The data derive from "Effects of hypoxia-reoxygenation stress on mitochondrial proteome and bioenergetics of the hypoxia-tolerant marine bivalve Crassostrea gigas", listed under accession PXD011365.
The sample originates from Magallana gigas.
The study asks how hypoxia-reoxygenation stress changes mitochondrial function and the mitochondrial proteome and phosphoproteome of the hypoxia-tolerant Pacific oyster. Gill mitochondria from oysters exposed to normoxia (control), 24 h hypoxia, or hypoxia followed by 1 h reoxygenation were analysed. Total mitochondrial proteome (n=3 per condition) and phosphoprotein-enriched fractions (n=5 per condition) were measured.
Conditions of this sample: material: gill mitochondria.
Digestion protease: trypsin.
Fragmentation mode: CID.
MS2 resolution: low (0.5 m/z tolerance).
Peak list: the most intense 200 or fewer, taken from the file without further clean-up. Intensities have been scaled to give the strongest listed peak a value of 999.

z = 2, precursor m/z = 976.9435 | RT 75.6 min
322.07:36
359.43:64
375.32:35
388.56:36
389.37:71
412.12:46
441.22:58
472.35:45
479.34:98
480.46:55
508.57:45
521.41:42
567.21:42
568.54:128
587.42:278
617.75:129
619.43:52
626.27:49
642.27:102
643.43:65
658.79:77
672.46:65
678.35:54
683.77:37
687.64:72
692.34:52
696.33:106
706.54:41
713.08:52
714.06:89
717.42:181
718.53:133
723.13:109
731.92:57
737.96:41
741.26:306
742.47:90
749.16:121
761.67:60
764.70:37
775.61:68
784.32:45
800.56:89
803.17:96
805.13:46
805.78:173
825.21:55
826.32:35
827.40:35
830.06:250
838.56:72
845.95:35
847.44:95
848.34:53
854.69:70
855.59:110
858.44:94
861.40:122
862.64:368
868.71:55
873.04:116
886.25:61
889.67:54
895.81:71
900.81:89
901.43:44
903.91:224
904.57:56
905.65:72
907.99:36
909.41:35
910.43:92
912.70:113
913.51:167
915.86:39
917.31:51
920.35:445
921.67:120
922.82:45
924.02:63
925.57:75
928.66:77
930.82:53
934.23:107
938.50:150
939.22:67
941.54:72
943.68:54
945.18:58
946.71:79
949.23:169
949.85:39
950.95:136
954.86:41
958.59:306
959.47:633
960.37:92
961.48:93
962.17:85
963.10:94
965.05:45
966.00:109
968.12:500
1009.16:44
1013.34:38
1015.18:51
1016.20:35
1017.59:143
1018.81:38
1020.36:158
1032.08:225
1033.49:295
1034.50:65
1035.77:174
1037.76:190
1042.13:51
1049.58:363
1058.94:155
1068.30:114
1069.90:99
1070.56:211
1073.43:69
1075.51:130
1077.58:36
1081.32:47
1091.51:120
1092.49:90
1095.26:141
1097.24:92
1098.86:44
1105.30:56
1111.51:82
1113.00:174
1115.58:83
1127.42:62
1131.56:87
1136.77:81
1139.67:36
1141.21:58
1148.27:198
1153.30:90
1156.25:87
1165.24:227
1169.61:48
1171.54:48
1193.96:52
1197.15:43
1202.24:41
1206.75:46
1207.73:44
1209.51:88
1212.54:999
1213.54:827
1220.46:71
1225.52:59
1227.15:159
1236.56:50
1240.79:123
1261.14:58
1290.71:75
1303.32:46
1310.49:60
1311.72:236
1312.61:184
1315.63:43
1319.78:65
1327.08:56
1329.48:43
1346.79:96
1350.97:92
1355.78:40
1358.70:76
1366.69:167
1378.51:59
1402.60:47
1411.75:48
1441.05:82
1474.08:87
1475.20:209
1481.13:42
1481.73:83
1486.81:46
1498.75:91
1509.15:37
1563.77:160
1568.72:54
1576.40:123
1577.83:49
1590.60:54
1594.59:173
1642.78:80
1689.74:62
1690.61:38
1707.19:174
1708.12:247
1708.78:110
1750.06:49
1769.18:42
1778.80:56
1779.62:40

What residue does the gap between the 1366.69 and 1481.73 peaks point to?
The distance between the peaks is 115.04, which fits the residue mass of aspartate (D), 115.03.

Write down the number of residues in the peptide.
15 residues long.

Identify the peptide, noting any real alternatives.
YWEYVYEDSMDLIAR - 0.99

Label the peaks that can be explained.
[(472.35, "y4"), (479.34, "b3"), (587.42, "y5"), (642.27, "b4"), (741.26, "b5"), (920.35, "y8"), (968.12, "precursor-H2O^2"), (1033.49, "b7"), (1034.50, "b7 M+1"), (1049.58, "y9"), (1212.54, "y10"), (1213.54, "y10 M+1"), (1311.72, "y11"), (1312.61, "y11 M+1"), (1366.69, "b10"), (1481.73, "b11"), (1594.59, "b12"), (1689.74, "b13-H2O"), (1690.61, "b13-H2O M+1"), (1778.80, "b14"), (1779.62, "b14 M+1")]

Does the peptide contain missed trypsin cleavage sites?
No missed cleavages.